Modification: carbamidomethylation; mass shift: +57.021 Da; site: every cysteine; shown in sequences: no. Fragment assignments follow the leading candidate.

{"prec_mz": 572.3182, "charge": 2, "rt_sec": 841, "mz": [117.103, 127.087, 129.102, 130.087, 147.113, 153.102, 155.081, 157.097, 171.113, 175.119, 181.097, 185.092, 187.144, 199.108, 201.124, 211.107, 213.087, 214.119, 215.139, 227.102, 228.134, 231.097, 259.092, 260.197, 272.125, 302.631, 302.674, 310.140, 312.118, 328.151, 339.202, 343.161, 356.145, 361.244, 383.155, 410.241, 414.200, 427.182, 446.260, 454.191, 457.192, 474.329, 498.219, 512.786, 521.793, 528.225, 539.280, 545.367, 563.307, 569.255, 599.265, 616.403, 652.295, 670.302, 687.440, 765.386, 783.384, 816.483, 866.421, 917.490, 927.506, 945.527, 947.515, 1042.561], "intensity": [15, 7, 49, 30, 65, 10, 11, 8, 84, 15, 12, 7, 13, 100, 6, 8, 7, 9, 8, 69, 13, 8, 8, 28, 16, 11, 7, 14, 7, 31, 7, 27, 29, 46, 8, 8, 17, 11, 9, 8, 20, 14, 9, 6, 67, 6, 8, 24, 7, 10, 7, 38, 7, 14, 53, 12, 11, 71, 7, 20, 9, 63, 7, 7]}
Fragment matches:
147.113  y1
260.197  y2
361.244  y3
474.329  y4
545.367  y5
616.403  y6
687.440  y7
816.483  y8
945.527  y9
521.793  y10^2+
199.108  b2
328.151  b3
457.192  b4
528.225  b5
599.265  b6
670.302  b7
783.384  b8
129.102  y1-H2O
130.087  y1-NH3
927.506  y9-H2O
512.786  y10-H2O^2+
181.097  b2-H2O
310.140  b3-H2O
652.295  b7-H2O
765.386  b8-H2O
866.421  b9-H2O
171.113  a2
563.307  precursor-H2O^2+
187.144  internal IT-CO
214.119  internal AAA
215.139  internal IT
227.102  internal PE
231.097  internal EE-CO
259.092  internal EE
272.125  internal EAA
343.161  internal EAAA
356.145  internal PEE
427.182  internal PEEA
498.219  internal PEEAA
569.255  internal PEEAAA
Best match: TPEEAAAITIK
Assignment confidence: 99%
Error: +3.1 ppm | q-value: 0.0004 | Source protein: Fibronectin type III-like domain-containing protein (LOC100820868, A0A0Q3EAL0) | Species: Brachypodium distachyon | Precursor neutral mass: 1142.622 Da

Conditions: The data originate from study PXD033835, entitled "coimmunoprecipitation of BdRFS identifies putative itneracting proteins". The sample analysed here came from Brachypodium distachyon. Conditions of this sample: material: leaf; health: healthy; extract: co-immunoprecipitation eluate, in-gel trypsin digest. Digestion: trypsin. Run on Q Exactive HF, fragmented with HCD.